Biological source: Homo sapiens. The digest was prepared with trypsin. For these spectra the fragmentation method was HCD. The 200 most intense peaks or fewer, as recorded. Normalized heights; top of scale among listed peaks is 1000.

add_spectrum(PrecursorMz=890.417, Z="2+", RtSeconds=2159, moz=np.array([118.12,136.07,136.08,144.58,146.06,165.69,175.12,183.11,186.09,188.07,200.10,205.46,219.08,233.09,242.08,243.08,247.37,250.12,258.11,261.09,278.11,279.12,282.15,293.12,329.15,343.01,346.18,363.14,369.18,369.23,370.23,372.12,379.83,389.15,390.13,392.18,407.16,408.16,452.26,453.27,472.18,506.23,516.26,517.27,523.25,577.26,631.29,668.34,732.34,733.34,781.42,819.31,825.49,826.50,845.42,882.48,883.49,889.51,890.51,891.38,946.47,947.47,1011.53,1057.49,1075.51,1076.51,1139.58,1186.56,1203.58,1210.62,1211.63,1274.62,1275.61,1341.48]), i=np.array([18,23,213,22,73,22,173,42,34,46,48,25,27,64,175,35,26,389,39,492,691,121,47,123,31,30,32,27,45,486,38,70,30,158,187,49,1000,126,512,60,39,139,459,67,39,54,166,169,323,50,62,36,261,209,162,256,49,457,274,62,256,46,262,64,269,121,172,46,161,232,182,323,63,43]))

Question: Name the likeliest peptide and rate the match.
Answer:
- NYEVAQETLTDM(ox)PPR (confidence 99%)

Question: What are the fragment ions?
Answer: b_3 407.16, b_2 278.11, y_4-CH4SO 452.26, b_2-NH3 261.09, y_3 369.23, y_4 516.26, a_2 250.12, y_6 732.34, y_11 1274.62, y_9 1075.51, y_8 946.47, Imm-Y 136.08, b_3-NH3 390.13, y_1 175.12, y_10-CH4SO 1139.58, y_6-CH4SO 668.34, y_5 631.29, y_7 845.42, y_10 1203.58, b_3-H2O 389.15, b_4 506.23, b_3 isotope 408.16, internal YE 293.12, y_9 isotope 1076.51, b_2 isotope 279.12, y_4 isotope 517.27, y_9-H2O 1057.49, y_11 isotope 1275.61, y_7-CH4SO 781.42, y_4-CH4SO isotope 453.27, b_5 577.26, y_6 isotope 733.34, internal YEV 392.18, internal AQ 200.10, y_8 isotope 947.47, internal QE 258.11, y_3 isotope 370.23, internal AQE 329.15

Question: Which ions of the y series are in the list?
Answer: y1, y3, y4, y5, y6, y7, y8, y9, y10 and y11.